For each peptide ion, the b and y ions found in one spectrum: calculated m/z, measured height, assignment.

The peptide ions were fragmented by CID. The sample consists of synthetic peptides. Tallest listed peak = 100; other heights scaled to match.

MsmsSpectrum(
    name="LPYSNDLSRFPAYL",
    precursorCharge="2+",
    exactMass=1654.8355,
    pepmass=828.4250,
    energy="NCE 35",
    MZ=np.array([295.165,374.207,461.239,463.255,483.774,523.767,541.287,575.282,597.301,598.309,610.324,641.825,645.828,681.346,690.309,723.357,762.878,766.425,771.883,803.393,853.457,890.425,966.541,1046.526,1081.568,1193.595,1195.611,1282.643,1361.685,1445.706,1524.748]),
    relInt=np.array([7,3,3,22,1,2,3,4,4,3,18,3,7,35,14,9,100,14,30,4,22,3,16,24,12,40,15,14,12,6,1]),
    ann=["y2","b3","b4","y4","y8++","b9++","y9++","b5","b10++","y10++","y5","y11++","b11++","b12++","b6","y12++","b13++","y6","y13++","b7","y7","b8","y8","b9","y9","b10","y10","y11","b12","y12","b13"]
)

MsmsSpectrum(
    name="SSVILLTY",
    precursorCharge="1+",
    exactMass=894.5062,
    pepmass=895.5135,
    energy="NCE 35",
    MZ=np.array([283.129,387.224,396.213,500.308,509.297,613.392,622.381,714.440,721.449]),
    relInt=np.array([3,6,1,31,9,64,5,100,1]),
    ann=["y2","b4","y3","b5","y4","b6","y5","b7","y6"]
)

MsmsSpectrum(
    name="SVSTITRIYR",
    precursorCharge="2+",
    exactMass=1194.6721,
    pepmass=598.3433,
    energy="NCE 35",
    MZ=np.array([175.119,187.108,274.140,338.182,354.711,373.214,375.187,411.253,429.756,451.266,461.777,488.271,505.293,511.287,554.827,589.319,607.367,708.415,745.420,821.499,858.504,922.547,1009.579,1021.568]),
    relInt=np.array([21,17,6,24,5,1,3,11,1,32,17,12,47,8,11,100,3,15,25,6,23,5,11,94]),
    ann=["y1","b2","b3","y2","y5++","b7++","b4","y6++","b8++","y3","y7++","b5","y8++","b9++","y9++","b6","y4","y5","b7","y6","b8","y7","y8","b9"]
)

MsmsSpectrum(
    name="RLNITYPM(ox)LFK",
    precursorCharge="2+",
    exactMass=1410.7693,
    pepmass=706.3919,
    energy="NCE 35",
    MZ=np.array([294.181,559.805,571.799,598.367,633.339,651.353,761.430,1005.519,1118.603,1265.671]),
    relInt=np.array([20,20,20,10,10,40,100,30,30,20]),
    ann=["y2","b9++","y9++","b5","b10++","y5","b6","b8","b9","b10"]
)

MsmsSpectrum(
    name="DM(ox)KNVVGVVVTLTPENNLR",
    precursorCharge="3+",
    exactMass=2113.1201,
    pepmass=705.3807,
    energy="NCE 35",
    MZ=np.array([371.696,391.165,402.246,422.220,430.221,478.762,479.755,516.289,529.289,578.820,579.813,604.276,628.354,636.355,645.331,677.888,686.879,735.405,742.384,760.366,799.927,843.432,856.948,859.434,862.489,913.969,926.536,956.516,958.503,970.512,1057.571,1156.632,1372.750]),
    relInt=np.array([5,1,1,4,3,2,9,3,11,2,15,3,8,25,2,28,100,2,79,2,1,55,2,11,1,2,3,10,15,3,10,2,2]),
    ann=["y6++","b3","y3","y7++","b8++","y8++","b9++","y4","b10++","y10++","b11++","b5","y11++","b12++","y5","y12++","b13++","b14++","y6","b7","b15++","y7","b16++","b8","y16++","b17++","y17++","y8","b9","b18++","b10","y10","b13"]
)

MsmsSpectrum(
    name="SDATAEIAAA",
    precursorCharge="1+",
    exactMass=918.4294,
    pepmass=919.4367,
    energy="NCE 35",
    MZ=np.array([474.256,545.293,575.231,646.341,688.315,717.378,759.352,830.389,832.405]),
    relInt=np.array([2,1,7,4,26,6,42,100,2]),
    ann=["y5","y6","b6","y7","b7","y8","b8","b9","y9"]
)

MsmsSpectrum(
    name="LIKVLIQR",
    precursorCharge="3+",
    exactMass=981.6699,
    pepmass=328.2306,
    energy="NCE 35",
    MZ=np.array([175.119,208.634,227.175,265.176,284.215,303.178,314.711,340.757,378.758,416.262,435.300,454.339,529.346,567.423,628.414]),
    relInt=np.array([3,6,16,2,5,36,4,4,100,17,52,3,3,10,6]),
    ann=["y1","y3++","b2","y4++","b5++","y2","y5++","b6++","y6++","y3","y7++","b4","y4","b5","y5"]
)

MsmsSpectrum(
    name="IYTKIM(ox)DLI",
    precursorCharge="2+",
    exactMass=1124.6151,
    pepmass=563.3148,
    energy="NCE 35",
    MZ=np.array([245.186,277.155,360.213,378.202,441.225,497.768,506.297,507.248,619.381,620.332,748.427,766.417,849.475,881.444,994.528,1012.538]),
    relInt=np.array([4,31,4,6,15,100,11,8,5,6,10,18,97,22,29,8]),
    ann=["y2","b2","y3","b3","b7++","b8++","b4","y4","b5","y5","y6","b6","y7","b7","b8","y8"]
)

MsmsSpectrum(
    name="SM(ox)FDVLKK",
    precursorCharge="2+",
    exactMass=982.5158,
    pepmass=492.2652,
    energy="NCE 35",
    MZ=np.array([147.113,235.075,275.208,375.231,382.143,388.292,448.749,487.360,497.170,596.238,602.387,709.323,749.456,837.417]),
    relInt=np.array([7,19,9,7,5,9,19,9,2,9,21,14,100,7]),
    ann=["y1","b2","y2","y6++","b3","y3","y7++","y4","b4","b5","y5","b6","y6","b7"]
)

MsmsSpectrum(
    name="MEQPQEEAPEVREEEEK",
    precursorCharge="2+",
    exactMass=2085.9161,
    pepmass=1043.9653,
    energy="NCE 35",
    MZ=np.array([389.149,405.198,486.202,534.241,663.283,712.827,737.339,743.303,777.349,801.368,819.384,841.870,849.894,872.345,906.391,913.924,918.453,943.383,970.913,978.445,1144.548,1169.478,1215.585,1268.546,1344.628,1424.647,1473.670,1553.690,1601.729,1682.733,1698.782,1811.775,1940.818]),
    relInt=np.array([3,2,2,2,3,2,1,4,3,4,12,4,100,8,49,12,19,12,3,3,54,3,32,3,16,5,10,8,2,8,15,8,2]),
    ann=["b3","y3","b4","y4","y5","b12++","y12++","b6","b13++","y13++","y6","b14++","y14++","b7","b15++","y15++","y7","b8","b16++","y16++","y9","b10","y10","b11","y11","b12","y12","b13","y13","b14","y14","b15","b16"]
)

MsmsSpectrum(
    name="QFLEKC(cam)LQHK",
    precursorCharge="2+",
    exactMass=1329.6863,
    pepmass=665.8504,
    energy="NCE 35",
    MZ=np.array([276.134,284.172,323.682,343.176,389.218,403.697,407.224,412.230,460.239,471.745,518.261,524.268,525.314,528.287,592.798,601.821,646.356,685.345,806.387,813.440,919.471,942.483,1047.529,1055.567,1184.588,1202.635]),
    relInt=np.array([8,15,8,3,12,5,14,7,5,7,28,5,11,19,100,67,14,39,1,33,5,19,17,22,23,5]),
    ann=["b2","y2","b5++","y5++","b3","b6++","y6++","y3","b7++","y7++","b4","b8++","y4","y8++","b9++","y9++","b5","y5","b6","y6","b7","y7","b8","y8","b9","y9"]
)

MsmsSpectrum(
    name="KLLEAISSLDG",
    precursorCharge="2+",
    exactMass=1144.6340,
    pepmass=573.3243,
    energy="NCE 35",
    MZ=np.array([191.066,242.186,304.150,355.270,391.182,421.753,478.214,484.313,535.808,555.350,591.298,662.336,668.434,755.466,791.378,842.498,904.462,955.582,1017.546]),
    relInt=np.array([8,2,5,7,4,4,60,16,40,50,9,11,100,13,7,9,4,30,1]),
    ann=["y2","b2","y3","b3","y4","b8++","y5","b4","b10++","b5","y6","y7","b6","b7","y8","b8","y9","b9","y10"]
)